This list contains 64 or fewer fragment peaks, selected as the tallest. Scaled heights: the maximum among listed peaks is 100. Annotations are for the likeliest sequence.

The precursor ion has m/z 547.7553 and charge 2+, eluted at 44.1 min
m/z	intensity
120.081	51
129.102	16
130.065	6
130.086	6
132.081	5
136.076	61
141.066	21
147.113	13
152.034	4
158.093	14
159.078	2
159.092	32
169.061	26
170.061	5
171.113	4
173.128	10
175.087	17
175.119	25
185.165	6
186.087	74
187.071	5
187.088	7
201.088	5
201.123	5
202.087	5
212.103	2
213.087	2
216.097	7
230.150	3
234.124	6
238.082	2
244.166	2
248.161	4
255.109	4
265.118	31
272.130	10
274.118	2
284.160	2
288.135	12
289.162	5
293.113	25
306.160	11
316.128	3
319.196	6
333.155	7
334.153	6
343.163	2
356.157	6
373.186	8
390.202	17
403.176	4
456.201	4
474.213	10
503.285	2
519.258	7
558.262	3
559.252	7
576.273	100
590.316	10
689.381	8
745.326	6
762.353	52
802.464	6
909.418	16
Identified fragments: 120.081 (Imm-F), 158.093 (a2), 159.078 (internal-GE-28), 159.092 (Imm-W), 169.061 (b2-17), 175.119 (y1), 186.087 (b2), 187.071 (internal-GE), 216.097 (internal-TN), 289.162 (y2), 306.160 (internal-FW-28), 316.128 (b3-17), 333.155 (b3), 334.153 (internal-FW), 373.186 (y3-17), 519.258 (y4), 558.262 (y5-18), 559.252 (y5-17), 576.273 (y5), 745.326 (y6-17), 762.353 (y6), 909.418 (y7)
Best match: ANFWGETNR
Confidence in the match: 99%
Close rivals: none in contention
Modifications: none | Monoisotopic mass: 1093.4941 Da | Matched intensity: 55% | Backbone bonds with an ion: 6 of 8 | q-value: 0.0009 | Observed mass: 1093.496 Da

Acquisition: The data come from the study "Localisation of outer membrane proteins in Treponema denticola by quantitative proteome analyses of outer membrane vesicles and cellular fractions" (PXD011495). The biological source of the sample is Treponema denticola ATCC 35405. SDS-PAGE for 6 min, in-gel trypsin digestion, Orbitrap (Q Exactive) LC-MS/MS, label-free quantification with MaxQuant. The sample: strain: ATCC 35405. The digest was prepared with trypsin. MS instrument: Q Exactive.